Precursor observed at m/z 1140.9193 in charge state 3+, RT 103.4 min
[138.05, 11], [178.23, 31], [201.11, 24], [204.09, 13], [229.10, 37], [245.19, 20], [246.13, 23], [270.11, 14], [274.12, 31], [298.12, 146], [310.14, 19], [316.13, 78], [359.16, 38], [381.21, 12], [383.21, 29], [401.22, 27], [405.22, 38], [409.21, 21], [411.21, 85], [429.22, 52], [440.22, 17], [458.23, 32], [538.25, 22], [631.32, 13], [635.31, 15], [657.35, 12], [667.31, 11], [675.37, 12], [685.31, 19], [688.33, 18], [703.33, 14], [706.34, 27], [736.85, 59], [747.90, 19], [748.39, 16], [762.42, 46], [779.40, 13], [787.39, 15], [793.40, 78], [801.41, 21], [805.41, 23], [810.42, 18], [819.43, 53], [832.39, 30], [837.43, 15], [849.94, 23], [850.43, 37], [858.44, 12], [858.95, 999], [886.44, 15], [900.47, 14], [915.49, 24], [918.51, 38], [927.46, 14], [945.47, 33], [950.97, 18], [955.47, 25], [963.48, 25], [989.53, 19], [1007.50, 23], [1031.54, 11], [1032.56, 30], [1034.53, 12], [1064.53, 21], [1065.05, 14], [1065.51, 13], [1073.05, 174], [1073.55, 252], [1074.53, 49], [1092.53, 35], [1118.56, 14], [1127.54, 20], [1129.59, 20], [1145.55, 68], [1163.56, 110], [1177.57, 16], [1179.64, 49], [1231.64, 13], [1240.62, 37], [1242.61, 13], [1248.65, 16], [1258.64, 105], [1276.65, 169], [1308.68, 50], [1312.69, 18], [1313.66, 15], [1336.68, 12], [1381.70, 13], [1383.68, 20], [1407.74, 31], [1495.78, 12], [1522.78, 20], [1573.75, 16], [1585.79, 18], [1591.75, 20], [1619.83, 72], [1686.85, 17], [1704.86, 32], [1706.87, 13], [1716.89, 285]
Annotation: 245.19 [y(2) +IL]; 405.22 [y(3) +C[Carbamidomethyl]]; 762.42 [y(6) +PFL]; 1032.56 [y(8) +NR]; 1179.64 [y(9) +F]; 1308.68 [y(10) +E]; 1407.74 [y(11) +V]; 1522.78 [y(12) +D]; 1619.83 [y(13) +P]; 810.42 [y(13)++]; 1716.89 [y(14) +P]; 858.95 [y(14)++]; 915.49 [y(15)++ +L]; 1073.05 [y(18)++ +PMS]; 1129.59 [y(19)++ +I]; 359.16 [b(4)]; 458.23 [b(5) +V]; 703.33 [b(8) +GST]; 963.48 [b(10) +FL]; 1092.53 [b(11) +E]; 1163.56 [b(12) +A]; 1276.65 [b(13) +I]; 1704.86 [b(17)]; 801.41 [y(13)-H2O++]; 849.94 [y(14)-H2O++]; 850.43 [y(14)-NH3++]; 1064.53 [y(18)-NH3++]; 270.11 [b(3)-H2O]; 440.22 [b(5)-H2O]; 685.31 [b(8)-H2O]; 832.39 [b(9)-H2O]; 945.47 [b(10)-H2O]; 1145.55 [b(12)-H2O]; 1258.64 [b(13)-H2O]; 1686.85 [b(17)-H2O]; 1248.65 [a(13)]; 201.11 [internal PM-CO]; 229.10 [internal PM]; 246.13 [internal LC[Carbamidomethyl]-CO]; 274.12 [internal LC[Carbamidomethyl]]; 298.12 [internal PMS-H2O]; 310.14 [internal PPD]; 316.13 [internal PMS]; 409.21 [internal PPDV]; 429.22 [internal IPMS]; 538.25 [internal PPDVE]; 1073.55 [y(18)++ isotope]
Assignment: GTEAVGSTFLEAIPMSLPPDVEFNRPFLC[Carbamidomethyl]IL
Certainty: almost certain
Formula: C156H242N36O46S2 | Monoisotopic mass: 3419.7145 Da | Mass error: +6.3 ppm | Bonds covered: 18 of 30 | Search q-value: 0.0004 | Organism: Bos taurus | Precursor neutral mass: 3419.736 Da | Order not shown by the fragments: G1-A4, G6-T8, F9-L10, P14-S16, N24-R25, P26-L28

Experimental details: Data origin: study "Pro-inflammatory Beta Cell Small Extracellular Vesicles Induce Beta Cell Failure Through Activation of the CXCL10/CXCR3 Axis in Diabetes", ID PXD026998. Sample: Mus musculus. Sample details: strain: MIN6; material: small extracellular vesicles from beta cells; treatment: pro-inflammatory cytokines. Cleavage enzyme: trypsin. Acquired on Orbitrap Fusion Lumos with HCD.